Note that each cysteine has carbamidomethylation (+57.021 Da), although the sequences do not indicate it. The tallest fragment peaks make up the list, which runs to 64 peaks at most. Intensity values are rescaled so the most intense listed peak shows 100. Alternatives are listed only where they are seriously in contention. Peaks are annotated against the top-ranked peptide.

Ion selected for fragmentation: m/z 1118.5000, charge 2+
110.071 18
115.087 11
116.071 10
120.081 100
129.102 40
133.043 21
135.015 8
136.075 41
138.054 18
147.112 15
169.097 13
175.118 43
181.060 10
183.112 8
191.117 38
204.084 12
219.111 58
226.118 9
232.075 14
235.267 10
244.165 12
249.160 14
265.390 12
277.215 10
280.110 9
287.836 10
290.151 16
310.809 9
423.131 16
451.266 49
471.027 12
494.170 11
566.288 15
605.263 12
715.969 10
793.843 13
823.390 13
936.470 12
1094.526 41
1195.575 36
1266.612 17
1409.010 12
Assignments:
175.118	y1 +R
451.266	y3 +YL
566.288	y4 +D
823.390	y6 +QE
936.470	y7 +I
1094.526	y9 +GT
1195.575	y10 +T
1266.612	y11 +A
219.111	b2 +AF
290.151	b3 +A
191.117	a2
232.075	AC internal
423.131	CFD internal
494.170	ACFD internal
120.081	Imm-F
133.043	Imm-C(cam)
136.075	Imm-Y
Top hit: AFACFDEEATGTIQEDYLR
Confidence in the match: 0.99
Modifications: only the fixed ones
Formula: C97H142N24O35S
Calculated mass: 2234.9790 Da
Precursor error: +2.9 ppm
Explained intensity: 63%
Bonds covered: 10 of 18
Order taken from the database: A1-F2, C4-E8, G11-T12, Q14-E15, Y17-L18

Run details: The sample originates from Homo sapiens. Experimental condition: strain: HUVEC (primary human umbilical vein endothelial cells); material: endothelial cells; treatment: interleukin 1-beta; extract: cytoplasmic fraction; method: Q Exactive, data-dependent acquisition, label-free. Precursor fragmentation: HCD.